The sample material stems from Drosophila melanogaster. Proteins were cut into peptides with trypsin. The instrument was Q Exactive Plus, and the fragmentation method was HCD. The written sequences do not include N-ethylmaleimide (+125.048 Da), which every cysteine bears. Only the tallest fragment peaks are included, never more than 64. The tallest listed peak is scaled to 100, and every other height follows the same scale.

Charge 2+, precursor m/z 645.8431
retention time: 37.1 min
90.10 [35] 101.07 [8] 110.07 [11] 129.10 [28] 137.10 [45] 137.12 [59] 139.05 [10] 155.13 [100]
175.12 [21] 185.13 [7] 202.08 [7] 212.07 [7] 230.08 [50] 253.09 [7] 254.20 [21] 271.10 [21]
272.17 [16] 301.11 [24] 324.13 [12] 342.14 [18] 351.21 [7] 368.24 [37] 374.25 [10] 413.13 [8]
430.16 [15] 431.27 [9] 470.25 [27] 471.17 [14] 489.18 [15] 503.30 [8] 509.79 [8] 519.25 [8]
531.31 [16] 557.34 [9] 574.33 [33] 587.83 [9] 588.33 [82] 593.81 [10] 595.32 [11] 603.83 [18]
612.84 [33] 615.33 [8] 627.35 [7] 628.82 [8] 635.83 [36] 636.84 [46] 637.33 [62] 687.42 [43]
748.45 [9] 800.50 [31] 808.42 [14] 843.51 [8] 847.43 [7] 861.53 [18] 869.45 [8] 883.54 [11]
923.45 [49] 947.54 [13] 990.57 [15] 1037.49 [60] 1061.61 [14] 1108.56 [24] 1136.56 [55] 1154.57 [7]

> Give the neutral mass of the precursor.
Applying (m/z − 1.00728) × 2 yields 1289.672 Da.

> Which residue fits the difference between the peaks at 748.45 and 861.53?
The two peaks differ by 113.08; this matches leucine or isoleucine (L/I), residue mass 113.08.

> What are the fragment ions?
137.12: y1-H2O, 155.13: y1, 202.08: a2, 212.07: b2-H2O, 230.08: b2, 254.20: y2, 301.11: b3, 351.21: y3-NH3, 368.24: y3, 413.13: b4-NH3, 430.16: b4, 431.27: y7^2+, 519.25: b9^2+, 531.31: y9^2+, 588.33: y10^2+, 636.84: precursor-H2O^2+, 637.33: precursor-NH3^2+, 748.45: y6, 808.42: b7, 861.53: y7, 923.45: b8, 990.57: y8, 1037.49: b9, 1061.61: y9, 1108.56: a10, 1136.56: b10

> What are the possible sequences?
DNAEIR[Label:13C(6)15N(4)]VDNVK[Label:13C(6)15N(2)]
Conf.: confident

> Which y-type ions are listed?
y1, y2, y3, y6, y7, y8, y9 and y10.

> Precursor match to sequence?
The calculated m/z equals 645.8420; accordingly, the error equals +1.7 ppm.